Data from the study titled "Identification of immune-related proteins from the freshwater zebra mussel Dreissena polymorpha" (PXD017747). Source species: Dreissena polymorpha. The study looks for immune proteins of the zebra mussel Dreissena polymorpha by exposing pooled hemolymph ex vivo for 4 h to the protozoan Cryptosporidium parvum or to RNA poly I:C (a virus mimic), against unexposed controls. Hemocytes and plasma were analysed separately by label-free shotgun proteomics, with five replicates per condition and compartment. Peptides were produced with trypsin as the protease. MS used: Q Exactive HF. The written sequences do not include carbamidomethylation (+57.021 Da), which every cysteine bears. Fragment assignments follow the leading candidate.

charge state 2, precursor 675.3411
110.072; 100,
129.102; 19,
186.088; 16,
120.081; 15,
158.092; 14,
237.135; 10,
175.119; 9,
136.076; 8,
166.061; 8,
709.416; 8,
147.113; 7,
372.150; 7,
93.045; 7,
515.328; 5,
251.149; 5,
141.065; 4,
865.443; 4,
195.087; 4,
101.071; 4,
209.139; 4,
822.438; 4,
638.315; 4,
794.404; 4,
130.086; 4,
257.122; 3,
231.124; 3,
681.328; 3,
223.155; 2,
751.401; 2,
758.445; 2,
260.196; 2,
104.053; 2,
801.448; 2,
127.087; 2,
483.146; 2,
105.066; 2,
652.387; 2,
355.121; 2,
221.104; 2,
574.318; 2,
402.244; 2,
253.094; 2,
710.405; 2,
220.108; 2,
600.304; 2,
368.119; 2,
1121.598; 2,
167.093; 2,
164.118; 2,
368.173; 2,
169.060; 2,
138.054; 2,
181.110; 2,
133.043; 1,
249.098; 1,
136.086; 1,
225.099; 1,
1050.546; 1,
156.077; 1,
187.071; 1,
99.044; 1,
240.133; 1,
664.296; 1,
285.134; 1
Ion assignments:
- y1 +K, 147.113
- y5, 681.328
- y6 +I, 794.404
- y7 +A, 865.443
- b2 +NA, 186.088
- b3 +A, 257.122
- b4 +D, 372.150
- y1-18, 129.102
- y1-17, 130.086
- y5-17, 664.296
- y7-64, 801.448
- b2-17, 169.060
- b4-17, 355.121
- a2, 158.092
- immonium M, 104.053
Call: NAADIAISM[Oxidation]K[Carbamyl]EK
Match probability: 0.85
Modifications: oxidation on M9 and carbamylation on K10
Molecular formula: C55H96N16O21S
Precursor error: +1.5 ppm
Explained intensity: 26%
Backbone bonds with an ion: 7 of 11
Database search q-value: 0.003
Source protein: C3/C5 convertase (DPMN_149684, A0A9D4J5J2)
Protein positions: 150-161
Neutral mass: 1348.668 Da